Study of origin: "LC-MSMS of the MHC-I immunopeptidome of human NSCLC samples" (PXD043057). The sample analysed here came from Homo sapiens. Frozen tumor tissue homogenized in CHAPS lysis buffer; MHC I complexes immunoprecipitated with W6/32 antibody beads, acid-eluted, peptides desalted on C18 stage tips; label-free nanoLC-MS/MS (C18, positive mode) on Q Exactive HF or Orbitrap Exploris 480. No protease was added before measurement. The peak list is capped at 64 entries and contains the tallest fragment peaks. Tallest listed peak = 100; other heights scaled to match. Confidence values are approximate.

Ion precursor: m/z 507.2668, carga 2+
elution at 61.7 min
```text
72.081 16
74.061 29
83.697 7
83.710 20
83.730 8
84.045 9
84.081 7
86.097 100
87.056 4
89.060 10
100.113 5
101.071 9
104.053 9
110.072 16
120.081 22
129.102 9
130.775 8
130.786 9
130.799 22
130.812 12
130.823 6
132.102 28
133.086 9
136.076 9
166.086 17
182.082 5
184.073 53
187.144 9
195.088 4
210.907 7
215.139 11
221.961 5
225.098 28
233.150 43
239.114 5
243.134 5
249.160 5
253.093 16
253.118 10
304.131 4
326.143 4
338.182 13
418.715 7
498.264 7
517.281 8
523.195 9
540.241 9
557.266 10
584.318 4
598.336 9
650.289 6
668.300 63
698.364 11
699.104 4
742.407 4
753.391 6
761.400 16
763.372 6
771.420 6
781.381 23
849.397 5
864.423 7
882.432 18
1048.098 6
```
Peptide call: SHLSDQLTL
Probability correct: 99%
PTMs: none
Molecular formula: C43H72N12O16
Error: +0.1 ppm
From protein: ER membrane protein complex subunit 10 (EMC10, Q5UCC4)
Neutral mass: 1012.519 Da
Order not shown by the fragments: S1-H2, S4-D5
Peak identities:
immonium L/I 86.10
b6 668.30
y2 233.15
immonium T 74.06
y1 132.10
b2 225.10
b7 781.38
b8 882.43
immonium H 110.07
b3 338.18
y2-H2O 215.14
immonium Q-NH3 84.05
b5 540.24
immonium Q 101.07
b8-H2O 864.42
prec-H2O^2 498.26
b7-H2O 763.37
b6-H2O 650.29
a7 753.39
y7-H2O 771.42
b6-NH3^2 326.14